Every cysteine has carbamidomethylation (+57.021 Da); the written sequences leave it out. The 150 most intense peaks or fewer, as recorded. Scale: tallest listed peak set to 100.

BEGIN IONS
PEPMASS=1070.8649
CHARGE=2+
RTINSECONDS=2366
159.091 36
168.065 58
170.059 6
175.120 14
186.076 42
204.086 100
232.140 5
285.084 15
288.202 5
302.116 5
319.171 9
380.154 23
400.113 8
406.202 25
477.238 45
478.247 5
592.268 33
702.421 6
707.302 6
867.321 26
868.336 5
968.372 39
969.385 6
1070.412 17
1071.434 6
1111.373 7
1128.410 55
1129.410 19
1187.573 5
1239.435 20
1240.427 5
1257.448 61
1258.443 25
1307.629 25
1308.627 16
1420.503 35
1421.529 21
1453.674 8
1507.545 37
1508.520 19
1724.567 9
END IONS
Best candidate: WDDGCSYECTCDDASSGR
Confidence in the match: 0.99
Modifications: only the fixed ones
Theoretical neutral mass: 2139.7204 Da
Precursor mass error: -2.4 ppm
Share of listed intensity explained: 56%
Bonds covered: 15 of 17
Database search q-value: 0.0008
Source protein: Uncharacterized protein (DPMN_176532, A0A9D4E9N2)
Location: 1014-1031
Observed mass: 2139.715 Da
Fragment ions: 1257.448 (y11), 1128.410 (y10), 477.238 (y5), 968.372 (y9), 1507.545 (y13), 159.091 (immonium W), 1420.503 (y12), 592.268 (y6), 867.321 (y8), 406.202 (y4), 1258.443 (y11 isotope), 1239.435 (y11-H2O), 1129.410 (y10 isotope), 175.120 (y1), 319.171 (y3), 1724.567 (y15), 1111.373 (y10-NH3), 707.302 (y7), 302.116 (b2), 232.140 (y2)

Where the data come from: Organism: Dreissena polymorpha. The digest was prepared with trypsin. Analysis was carried out on Q Exactive HF.